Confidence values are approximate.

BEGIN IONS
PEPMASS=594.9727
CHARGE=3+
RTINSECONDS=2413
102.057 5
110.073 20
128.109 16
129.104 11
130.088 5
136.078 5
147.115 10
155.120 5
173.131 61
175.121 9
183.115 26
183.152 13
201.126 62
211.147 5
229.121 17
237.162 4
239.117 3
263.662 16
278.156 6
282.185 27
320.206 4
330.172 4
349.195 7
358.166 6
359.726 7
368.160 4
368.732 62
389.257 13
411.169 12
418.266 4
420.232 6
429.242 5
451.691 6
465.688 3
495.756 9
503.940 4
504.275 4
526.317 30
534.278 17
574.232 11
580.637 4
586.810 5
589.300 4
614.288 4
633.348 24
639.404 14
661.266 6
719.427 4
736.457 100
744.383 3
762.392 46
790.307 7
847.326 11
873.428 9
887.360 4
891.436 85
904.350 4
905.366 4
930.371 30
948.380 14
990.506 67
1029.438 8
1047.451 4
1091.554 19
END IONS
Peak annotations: 175.121 [y1], 389.257 [y3], 526.317 [y4], 263.662 [y4++], 639.404 [y5], 320.206 [y5++], 736.457 [y6], 368.732 [y6++], 418.266 [y7++], 503.940 [y13+++], 411.169 [b3], 574.232 [b4], 661.266 [b5], 790.307 [b6], 847.326 [b7], 948.380 [b8], 1047.451 [b9], 719.427 [y6-NH3], 359.726 [y6-H2O++], 930.371 [b8-H2O], 465.688 [b8-H2O++], 1029.438 [b9-H2O], 589.300 [prec-NH3+++], 102.057 [Imm-E], 110.073 [Imm-H], 136.078 [Imm-Y], 504.275 [y13+++ isotope]
Top hit: [Carbamyl]-TEHYSEGTVPLHTLR
Confidence in the match: moderate
Runners-up: none found
Observed mass: 1781.896 Da

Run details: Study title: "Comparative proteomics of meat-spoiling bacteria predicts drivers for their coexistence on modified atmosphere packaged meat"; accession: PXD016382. Sample conditions: material: bacterial cells; medium: meat simulation medium; time: exponential growth phase. The digestion used trypsin. The mass spectrometer used was Q Exactive HF-X, with HCD as the fragmentation method.